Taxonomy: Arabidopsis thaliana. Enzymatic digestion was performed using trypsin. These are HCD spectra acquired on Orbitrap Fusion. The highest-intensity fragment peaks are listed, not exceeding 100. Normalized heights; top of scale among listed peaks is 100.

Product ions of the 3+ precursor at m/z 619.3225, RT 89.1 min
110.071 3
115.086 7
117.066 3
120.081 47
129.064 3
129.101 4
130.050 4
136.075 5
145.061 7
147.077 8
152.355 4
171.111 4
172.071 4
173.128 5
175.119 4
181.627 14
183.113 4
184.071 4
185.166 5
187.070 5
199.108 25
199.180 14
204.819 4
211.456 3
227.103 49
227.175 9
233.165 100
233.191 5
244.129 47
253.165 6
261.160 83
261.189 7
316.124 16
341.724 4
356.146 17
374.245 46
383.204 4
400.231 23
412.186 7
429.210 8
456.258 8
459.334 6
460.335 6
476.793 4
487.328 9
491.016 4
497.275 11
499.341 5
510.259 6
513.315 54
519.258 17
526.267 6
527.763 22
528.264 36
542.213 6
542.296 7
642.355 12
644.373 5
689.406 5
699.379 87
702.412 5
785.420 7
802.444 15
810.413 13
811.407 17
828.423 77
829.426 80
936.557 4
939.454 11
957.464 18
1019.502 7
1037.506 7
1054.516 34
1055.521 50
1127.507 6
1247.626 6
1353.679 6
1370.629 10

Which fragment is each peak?
147.077 [y1]; 244.129 [y2]; 400.231 [y3]; 513.315 [y4]; 642.355 [y5]; 699.379 [y6]; 828.423 [y7]; 957.464 [y8]; 1054.516 [y9]; 527.763 [y9²⁺]; 261.160 [b2]; 374.245 [b3]; 487.328 [b4]; 802.444 [b8]; 129.064 [y1-H2O]; 130.050 [y1-NH3]; 227.103 [y2-NH3]; 383.204 [y3-NH3]; 810.413 [y7-H2O]; 939.454 [y8-H2O]; 785.420 [b8-NH3]; 233.165 [a2]; 459.334 [a4]; 117.066 [internal GS-CO]; 145.061 [internal GS]; 171.111 [internal IG]; 172.071 [internal GN]; 187.070 [internal EG]; 199.180 [internal IL-CO]; 227.175 [internal IL]; 316.124 [internal GSGN]; 356.146 [internal PEE]; 456.258 [internal GELR]; 542.213 [internal PEEGE]; 120.081 [immonium F]; 829.426 [y7 isotope]

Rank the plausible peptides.
FILIGSGNPEEGELRPQ [0.99]